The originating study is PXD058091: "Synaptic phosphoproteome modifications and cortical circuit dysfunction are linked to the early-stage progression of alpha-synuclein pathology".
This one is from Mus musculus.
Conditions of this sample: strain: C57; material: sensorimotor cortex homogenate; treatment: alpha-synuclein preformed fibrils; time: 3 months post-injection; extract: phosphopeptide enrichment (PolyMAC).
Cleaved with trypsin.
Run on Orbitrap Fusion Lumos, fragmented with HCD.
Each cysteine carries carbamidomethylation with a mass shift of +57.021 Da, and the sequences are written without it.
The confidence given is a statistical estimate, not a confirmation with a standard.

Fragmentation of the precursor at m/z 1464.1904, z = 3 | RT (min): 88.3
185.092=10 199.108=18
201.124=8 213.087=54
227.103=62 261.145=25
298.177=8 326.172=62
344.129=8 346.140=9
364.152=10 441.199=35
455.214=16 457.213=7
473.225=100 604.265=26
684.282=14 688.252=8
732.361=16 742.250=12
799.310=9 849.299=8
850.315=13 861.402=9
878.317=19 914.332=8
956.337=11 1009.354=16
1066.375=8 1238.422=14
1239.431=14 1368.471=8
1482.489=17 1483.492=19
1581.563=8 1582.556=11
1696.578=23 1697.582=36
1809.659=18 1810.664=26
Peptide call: FSEMMDHMGGDEDVDLPEVDGADDDS[Phospho]QDS[Phospho]DDEKMPDLE
Certainty: 90%
Other possibilities: none close
Mods: phosphorylation on S26 and phosphorylation on S29
Calculated monoisotopic mass: 4389.5304 Da
Share of listed intensity explained: 87%
Bonds covered: 14 of 37
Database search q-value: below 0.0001
Protein match: Prostaglandin E synthase 3 (Ptges3, Q9R0Q7)
Residues: 123-160
Species: Mus musculus
Observed mass: 4389.549 Da
Ion assignments:
261.145 y2 +LE
473.225 y4 +PD
604.265 y5 +M
732.361 y6 +K
861.402 y7 +E
364.152 b3 +FSE
878.317 b7
1009.354 b8 +M
1066.375 b9 +G
1238.422 b11 +GD
1482.489 b13 +ED
1581.563 b14 +V
1696.578 b15 +D
1809.659 b16 +L
455.214 y4-H2O
346.140 b3-H2O
185.092 int. PD-CO
199.108 int. PE-CO
213.087 int. PD
227.103 int. PE
326.172 int. DLP
344.129 int. MPD
441.199 int. PEVD
457.213 int. MPDL
1239.431 b11 M+1
1483.492 b13 M+1
1582.556 b14 M+1
1697.582 b15 M+1
1810.664 b16 M+1